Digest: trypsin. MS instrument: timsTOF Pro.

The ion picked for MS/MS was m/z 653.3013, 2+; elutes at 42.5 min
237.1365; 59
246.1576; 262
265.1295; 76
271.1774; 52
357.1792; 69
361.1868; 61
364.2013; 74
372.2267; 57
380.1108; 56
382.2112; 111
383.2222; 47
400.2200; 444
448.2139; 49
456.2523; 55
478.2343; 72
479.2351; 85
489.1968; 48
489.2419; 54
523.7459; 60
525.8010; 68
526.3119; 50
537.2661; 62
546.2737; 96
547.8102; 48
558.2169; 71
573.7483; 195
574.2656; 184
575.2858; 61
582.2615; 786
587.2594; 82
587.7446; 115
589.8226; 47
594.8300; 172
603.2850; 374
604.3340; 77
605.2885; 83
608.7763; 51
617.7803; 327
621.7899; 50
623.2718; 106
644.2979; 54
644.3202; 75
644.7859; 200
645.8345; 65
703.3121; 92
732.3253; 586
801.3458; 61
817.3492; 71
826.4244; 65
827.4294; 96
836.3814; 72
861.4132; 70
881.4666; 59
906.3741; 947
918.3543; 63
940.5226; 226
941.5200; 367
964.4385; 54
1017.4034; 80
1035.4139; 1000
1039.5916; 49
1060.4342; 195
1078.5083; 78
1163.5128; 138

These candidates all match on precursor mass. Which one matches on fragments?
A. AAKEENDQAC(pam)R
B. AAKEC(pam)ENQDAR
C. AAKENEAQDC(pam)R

Answer: B
Matched b and y ions: 8 for A, 16 for B and 7 for C.

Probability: 0.99
Ions assigned:
246.1576  y2+
271.1774  b3+
361.1868  y3+
372.2267  a4+
382.2112  b4-H2O+
400.2200  b4+
489.2419  y4+
546.2737  a5+
573.7483  y9-NH3++
574.2656  b5+
582.2615  y9++
603.2850  y5+
608.7763  y10-H2O++
617.7803  y10++
644.2979  prec-H2O++
644.7859  prec-NH3++
703.3121  b6+
732.3253  y6+
817.3492  b7+
906.3741  y7+
1017.4034  y8-H2O+
1035.4139  y8+
1060.4342  b9+
1163.5128  y9+